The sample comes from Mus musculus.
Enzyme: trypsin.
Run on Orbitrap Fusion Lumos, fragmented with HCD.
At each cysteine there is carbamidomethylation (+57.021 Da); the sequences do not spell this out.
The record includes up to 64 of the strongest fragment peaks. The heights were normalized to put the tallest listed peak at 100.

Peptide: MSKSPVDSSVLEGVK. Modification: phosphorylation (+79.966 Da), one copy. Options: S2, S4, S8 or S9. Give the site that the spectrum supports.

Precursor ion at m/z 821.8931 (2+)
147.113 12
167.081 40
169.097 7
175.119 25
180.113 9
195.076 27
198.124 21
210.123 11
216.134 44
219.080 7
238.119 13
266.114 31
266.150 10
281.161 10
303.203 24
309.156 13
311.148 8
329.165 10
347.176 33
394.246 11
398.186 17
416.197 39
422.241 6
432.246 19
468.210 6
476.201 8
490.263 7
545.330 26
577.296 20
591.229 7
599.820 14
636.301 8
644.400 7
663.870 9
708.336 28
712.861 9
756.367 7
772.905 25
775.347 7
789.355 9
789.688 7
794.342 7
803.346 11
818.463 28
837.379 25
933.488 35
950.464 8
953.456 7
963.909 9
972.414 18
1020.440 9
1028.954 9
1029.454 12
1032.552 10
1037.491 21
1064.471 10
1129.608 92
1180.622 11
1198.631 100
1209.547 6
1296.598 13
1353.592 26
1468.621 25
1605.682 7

The modification is on S4: MSKS[Phospho]PVDSSVLEGVK. ion(s): b3 at 347.176, y13 2+ at 712.861 and y12 at 1296.598 | fits: S4 | does not fit: S2. A fit to y8 at 818.463, y9 at 933.488 and y11 at 1129.608 is obtained with S4 and not with S8. Looking at y8 at 818.463, y9 at 933.488 and y11 at 1129.608, the match is with S4, not with S9.

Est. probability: 0.99
Peaks accounted for: [(147.113, "y1"), (198.124, "internal-SK-H2O"), (216.134, "internal-SK"), (219.080, "b2"), (303.203, "y3"), (329.165, "b3-H2O"), (347.176, "b3"), (416.197, "b4-H3PO4"), (432.246, "y4"), (545.330, "y5"), (599.820, "y12-H3PO4 2+"), (644.400, "y6"), (663.870, "y13-H3PO4 2+"), (712.861, "y13 2+"), (756.367, "y14 2+"), (772.905, "precursor-H3PO4 2+"), (818.463, "y8"), (933.488, "y9"), (1032.552, "y10"), (1129.608, "y11"), (1198.631, "y12-H3PO4"), (1296.598, "y12")]